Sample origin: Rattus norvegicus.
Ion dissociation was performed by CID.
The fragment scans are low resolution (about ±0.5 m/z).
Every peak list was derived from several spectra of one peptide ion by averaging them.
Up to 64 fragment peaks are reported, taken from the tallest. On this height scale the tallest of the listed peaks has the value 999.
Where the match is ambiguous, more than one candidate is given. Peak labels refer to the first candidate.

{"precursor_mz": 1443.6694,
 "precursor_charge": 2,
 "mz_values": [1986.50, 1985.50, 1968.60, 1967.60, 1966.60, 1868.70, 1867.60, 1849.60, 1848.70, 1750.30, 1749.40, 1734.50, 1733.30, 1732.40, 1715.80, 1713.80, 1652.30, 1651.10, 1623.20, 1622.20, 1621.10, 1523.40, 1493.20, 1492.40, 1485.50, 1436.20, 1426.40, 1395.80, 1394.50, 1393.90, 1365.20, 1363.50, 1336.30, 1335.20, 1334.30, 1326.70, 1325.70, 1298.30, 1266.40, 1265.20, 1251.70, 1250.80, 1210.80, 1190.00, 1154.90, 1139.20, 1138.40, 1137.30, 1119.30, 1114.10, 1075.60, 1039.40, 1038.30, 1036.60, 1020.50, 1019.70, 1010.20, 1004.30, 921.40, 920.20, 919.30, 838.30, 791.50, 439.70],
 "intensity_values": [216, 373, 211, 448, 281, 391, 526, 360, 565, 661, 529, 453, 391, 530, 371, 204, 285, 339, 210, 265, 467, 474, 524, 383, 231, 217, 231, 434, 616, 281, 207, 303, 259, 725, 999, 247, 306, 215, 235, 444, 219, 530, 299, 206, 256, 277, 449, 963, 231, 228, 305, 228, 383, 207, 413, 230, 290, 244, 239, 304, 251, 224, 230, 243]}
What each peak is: 791.50 = y7, 920.20 = y8, 1363.50 = y12, 1492.40 = y13, 1749.40 = y15, 1848.70 = y16, 1985.50 = y17, 1250.80 = y21(2+), 1334.30 = y23(2+), 1038.30 = b9, 1137.30 = b10, 1265.20 = b11, 1394.50 = b12, 1523.40 = b13, 1867.60 = b16, 1966.60 = b17, 1119.30 = b10-18, 1010.20 = a9, 1039.40 = b9+i, 1138.40 = b10+i, 1750.30 = y15+i, 1849.60 = y16+i, 1868.70 = b16+i, 1986.50 = y17+i
Peptide matches:
1. AFPAYYTSHVQEEQSEVEETIEATK | 99%
Molecular formula: C127H188N30O47; Calculated mass: 2885.3243 Da; Species: Rattus norvegicus; Order taken from the database: A1-F2, P3-A4, Y5-S8, Q14-E16, E19-K25